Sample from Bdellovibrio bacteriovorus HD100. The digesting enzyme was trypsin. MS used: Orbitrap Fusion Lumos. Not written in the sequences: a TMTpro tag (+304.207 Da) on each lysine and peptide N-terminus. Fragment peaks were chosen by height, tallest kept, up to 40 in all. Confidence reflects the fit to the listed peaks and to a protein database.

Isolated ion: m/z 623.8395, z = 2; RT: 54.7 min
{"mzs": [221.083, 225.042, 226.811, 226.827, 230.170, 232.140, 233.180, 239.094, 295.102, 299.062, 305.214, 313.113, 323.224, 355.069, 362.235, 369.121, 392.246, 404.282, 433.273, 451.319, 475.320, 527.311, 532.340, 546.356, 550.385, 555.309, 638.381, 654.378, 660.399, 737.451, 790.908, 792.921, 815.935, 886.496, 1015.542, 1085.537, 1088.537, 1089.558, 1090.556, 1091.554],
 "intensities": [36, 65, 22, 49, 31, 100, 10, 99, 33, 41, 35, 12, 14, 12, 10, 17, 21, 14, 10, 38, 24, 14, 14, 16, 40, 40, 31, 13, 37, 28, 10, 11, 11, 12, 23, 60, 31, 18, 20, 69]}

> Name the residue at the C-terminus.
R, arginine.

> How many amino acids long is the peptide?
8 residues in total.

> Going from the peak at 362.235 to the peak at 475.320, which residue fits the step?
Here the gap is 113.085, a match for leucine or isoleucine (L/I) with its residue mass of 113.084.

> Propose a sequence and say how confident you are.
1. GIYVYDGR (confidence 98%)

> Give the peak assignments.
y2 +GR (232.140), b1 +G (362.235), b2 +I (475.320), b3 +Y (638.381), b4 +V (737.451), b6 +YD (1015.542), intact tag (305.214)

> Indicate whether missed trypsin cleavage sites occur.
Zero missed sites.

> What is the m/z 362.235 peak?
That peak, m/z 362.235, is b1: the first residue (G), charge 1+.

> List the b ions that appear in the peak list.
b1, b2, b3, b4 and b6.

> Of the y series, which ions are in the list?
y2.